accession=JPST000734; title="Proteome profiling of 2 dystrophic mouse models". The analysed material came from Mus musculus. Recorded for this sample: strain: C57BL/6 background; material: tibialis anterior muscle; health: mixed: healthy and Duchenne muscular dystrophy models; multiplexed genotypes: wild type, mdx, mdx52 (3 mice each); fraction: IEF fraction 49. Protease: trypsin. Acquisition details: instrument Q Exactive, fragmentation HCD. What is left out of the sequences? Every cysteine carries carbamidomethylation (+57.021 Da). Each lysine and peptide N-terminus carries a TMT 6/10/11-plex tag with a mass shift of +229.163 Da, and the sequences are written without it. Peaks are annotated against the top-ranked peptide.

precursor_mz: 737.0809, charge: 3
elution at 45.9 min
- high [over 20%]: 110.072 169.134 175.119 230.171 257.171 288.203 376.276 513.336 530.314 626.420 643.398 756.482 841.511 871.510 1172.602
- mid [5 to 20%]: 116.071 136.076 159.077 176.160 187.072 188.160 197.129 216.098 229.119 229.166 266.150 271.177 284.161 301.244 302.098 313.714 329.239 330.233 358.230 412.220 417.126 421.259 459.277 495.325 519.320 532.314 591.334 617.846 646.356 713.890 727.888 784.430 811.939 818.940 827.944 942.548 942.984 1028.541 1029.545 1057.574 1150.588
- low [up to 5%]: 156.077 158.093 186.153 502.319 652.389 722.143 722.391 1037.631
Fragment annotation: 110.072 -> Imm-H, 159.077 -> int DA-CO, 169.134 -> int PV-CO, 187.072 -> int DA, 197.129 -> int PV, 216.098 -> int SQ, 229.119 -> int LD, 230.171 -> cleaved tag, 257.171 -> y2^2, 266.150 -> int PVS-H2O, 284.161 -> int PVS, 302.098 -> int DAD, 313.714 -> y3^2, 330.233 -> a1, 358.230 -> b1, 376.276 -> y1, 412.220 -> int PVSQ, 417.126 -> int DADD, 421.259 -> y5^2, 459.277 -> b2, 495.325 -> y2-H2O, 502.319 -> a3, 513.336 -> y2, 519.320 -> y7^2, 530.314 -> b3, 626.420 -> y3, 643.398 -> b4, 756.482 -> b5, 841.511 -> y5, 871.510 -> b6, 942.548 -> b7, 1037.631 -> y7, 1057.574 -> b8, 1172.602 -> b9
Assignment: QTALLDADDPVSQLHK (99%)
Mods: only the fixed ones | Error: +2.4 ppm | Precursor neutral mass: 2208.221 Da